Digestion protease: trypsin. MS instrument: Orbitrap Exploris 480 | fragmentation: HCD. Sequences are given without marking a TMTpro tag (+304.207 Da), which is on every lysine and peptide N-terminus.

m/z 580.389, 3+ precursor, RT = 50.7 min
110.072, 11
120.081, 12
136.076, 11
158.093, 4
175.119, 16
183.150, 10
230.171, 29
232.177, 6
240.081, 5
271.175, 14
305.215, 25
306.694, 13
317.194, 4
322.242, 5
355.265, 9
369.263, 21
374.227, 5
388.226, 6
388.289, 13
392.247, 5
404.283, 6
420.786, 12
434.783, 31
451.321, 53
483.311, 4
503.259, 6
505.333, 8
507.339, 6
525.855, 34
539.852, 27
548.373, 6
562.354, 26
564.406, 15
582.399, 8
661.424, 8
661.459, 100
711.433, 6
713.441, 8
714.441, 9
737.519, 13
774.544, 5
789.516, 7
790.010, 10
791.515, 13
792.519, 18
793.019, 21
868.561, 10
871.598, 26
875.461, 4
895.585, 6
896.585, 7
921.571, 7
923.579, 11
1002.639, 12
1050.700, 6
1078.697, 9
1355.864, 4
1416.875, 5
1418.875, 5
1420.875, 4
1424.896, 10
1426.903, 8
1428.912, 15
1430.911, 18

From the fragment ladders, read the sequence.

The neutral mass is 1738.145 Da for the 3+ precursor at m/z 580.389.

The y ladder begins at 19.018 (water plus a proton) and is read from the C-terminus:
y1 451.321: +432.303 = K(+304.21)
y2 564.406: +113.085 = L/I
y3 661.459: +97.053 = P
y4 774.544: +113.085 = L/I
y5 871.598: +97.054 = P
y6 1002.639: +131.041 = M
Subtract the last y ion from the whole peptide (MH+): 736.51 = K(+304.21) with the terminal +304.21

With a proton (1.007) as the starting point, the b ladder from the N-terminus reads:
b1 737.519: +736.512 = K(+304.21) with the terminal +304.21
b2 868.561: +131.042 = M
b4 1078.697: +210.136 = a gap, perhaps L/I + P
Beyond the last b ion, up to the whole peptide (MH+, less water): 642.44 = unidentified residues

Peptide match KMPLPLK; calc. mass 1738.136 Da. The mass differences alone cannot distinguish L from I.

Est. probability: 0.99
Annotation: 451.321: y1, 564.406: y2, 661.459: y3, 774.544: y4, 871.598: y5, 1002.639: y6, 737.519: b1, 369.263: b1++, 868.561: b2, 434.783: b2++, 483.311: b3++, 1078.697: b4, 539.852: b4++, 1050.700: a4, 305.215: cleaved tag